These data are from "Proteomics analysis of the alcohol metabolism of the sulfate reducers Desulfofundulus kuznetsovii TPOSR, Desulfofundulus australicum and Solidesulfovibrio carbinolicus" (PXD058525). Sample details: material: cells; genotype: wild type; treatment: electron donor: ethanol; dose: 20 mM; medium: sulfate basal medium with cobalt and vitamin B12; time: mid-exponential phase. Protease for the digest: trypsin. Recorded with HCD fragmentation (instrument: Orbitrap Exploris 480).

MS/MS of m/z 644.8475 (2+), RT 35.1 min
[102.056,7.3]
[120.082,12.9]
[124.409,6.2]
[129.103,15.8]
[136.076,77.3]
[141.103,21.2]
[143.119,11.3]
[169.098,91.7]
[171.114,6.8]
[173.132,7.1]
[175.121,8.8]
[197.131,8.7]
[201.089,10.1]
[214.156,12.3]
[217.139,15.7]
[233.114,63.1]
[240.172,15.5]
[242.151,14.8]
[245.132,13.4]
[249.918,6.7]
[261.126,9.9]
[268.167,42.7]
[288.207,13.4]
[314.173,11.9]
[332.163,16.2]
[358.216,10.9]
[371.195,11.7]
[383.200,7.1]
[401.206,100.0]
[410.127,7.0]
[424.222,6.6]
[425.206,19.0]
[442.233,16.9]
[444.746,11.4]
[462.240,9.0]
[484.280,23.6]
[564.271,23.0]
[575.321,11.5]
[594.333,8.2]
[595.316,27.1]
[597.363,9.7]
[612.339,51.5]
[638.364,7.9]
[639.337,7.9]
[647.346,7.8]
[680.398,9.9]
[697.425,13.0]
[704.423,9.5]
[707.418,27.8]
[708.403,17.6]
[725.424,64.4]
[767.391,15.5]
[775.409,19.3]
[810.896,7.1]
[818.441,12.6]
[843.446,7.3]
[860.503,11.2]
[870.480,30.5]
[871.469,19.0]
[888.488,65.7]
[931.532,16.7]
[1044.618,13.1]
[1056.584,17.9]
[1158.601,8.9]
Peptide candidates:
1) QIAELGIYPAVD | 99%
Modified residues: none; Formula: C59H93N13O19; Calculated monoisotopic mass: 1287.6711 Da; Mass error: +7.3 ppm; Intensity explained: 71%; Cleavages seen: 6 of 11; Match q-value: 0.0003; Peptide ends: one end was not made by the enzyme
Ion assignments: y4 at 401.206, PA internal at 169.098, immonium Y at 136.076, b8 at 888.488, b7 at 725.424, y2 at 233.114, b6 at 612.339, PAV internal at 268.167, b8-H2O at 870.480, b7-H2O at 707.418, b6-NH3 at 595.316, y5 at 564.271, PA-CO internal at 141.103, b8-NH3 at 871.469, b4-NH3 at 425.206, b10 at 1056.584, b7-NH3 at 708.403, b4 at 442.233, YPA internal at 332.163, b2 at 242.151, a7 at 697.425, a2 at 214.156, IAE internal at 314.173, AELG internal at 371.195, LG-CO internal at 143.119, AE internal at 201.089, YP internal at 261.126, b6-H2O at 594.333, immonium E at 102.056, LG internal at 171.114, b4-H2O at 424.222